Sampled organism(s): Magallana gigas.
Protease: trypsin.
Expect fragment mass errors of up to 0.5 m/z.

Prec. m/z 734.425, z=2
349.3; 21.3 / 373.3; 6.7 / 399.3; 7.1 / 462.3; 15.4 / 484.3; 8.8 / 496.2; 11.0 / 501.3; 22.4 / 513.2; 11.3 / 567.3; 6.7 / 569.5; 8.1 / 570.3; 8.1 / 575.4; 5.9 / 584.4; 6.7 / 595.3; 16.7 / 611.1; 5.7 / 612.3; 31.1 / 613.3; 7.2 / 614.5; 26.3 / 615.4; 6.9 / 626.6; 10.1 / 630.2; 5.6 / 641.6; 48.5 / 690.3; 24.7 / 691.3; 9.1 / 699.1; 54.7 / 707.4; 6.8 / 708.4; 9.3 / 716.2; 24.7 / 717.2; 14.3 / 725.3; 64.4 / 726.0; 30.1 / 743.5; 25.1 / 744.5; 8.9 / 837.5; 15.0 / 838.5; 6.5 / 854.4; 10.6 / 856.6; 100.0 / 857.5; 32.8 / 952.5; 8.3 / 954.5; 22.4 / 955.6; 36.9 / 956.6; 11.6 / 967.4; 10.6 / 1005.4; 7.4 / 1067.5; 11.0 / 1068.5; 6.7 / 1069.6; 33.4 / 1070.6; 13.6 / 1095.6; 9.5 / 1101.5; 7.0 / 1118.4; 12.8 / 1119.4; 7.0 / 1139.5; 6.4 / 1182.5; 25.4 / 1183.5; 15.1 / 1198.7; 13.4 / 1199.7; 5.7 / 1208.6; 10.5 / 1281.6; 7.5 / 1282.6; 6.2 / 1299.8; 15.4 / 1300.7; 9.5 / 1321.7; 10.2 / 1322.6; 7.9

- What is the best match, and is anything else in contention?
  APTENVLEIQLIK
Conf.: 0.99

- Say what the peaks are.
  856.6	y7
725.3	prec-H2O^2
699.1	y12^2
641.6	y11-H2O^2
955.6	y8
1069.6	y9
857.5	y7 isotope
612.3	b6
614.5	y5
743.5	y6
501.3	y4
595.3	b6-NH3
1299.8	y11
837.5	b8-NH3
1070.6	y9 isotope
1198.7	y10
956.6	y8 isotope
513.2	b5
496.2	b5-NH3
967.4	b9
854.4	b8
1208.6	b11
1321.7	b12
1095.6	b10
1300.7	y11 isotope
708.4	b7-NH3
744.5	y6 isotope
484.3	y4-NH3
1322.6	b12 isotope
613.3	b6 isotope
399.3	b4
615.4	y5 isotope
707.4	b7-H2O
373.3	y3
584.4	a6
1199.7	y10 isotope

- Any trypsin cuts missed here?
  No site was missed.

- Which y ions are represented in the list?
  y3, y4, y5, y6, y7, y8, y9, y10, y11 and y12.

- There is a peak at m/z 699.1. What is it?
  m/z 699.1 represents y12^2, namely the last 12 residues (PTENVLEIQLIK), charge 2+.

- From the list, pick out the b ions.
  b4, b5, b6, b8, b9, b10, b11 and b12.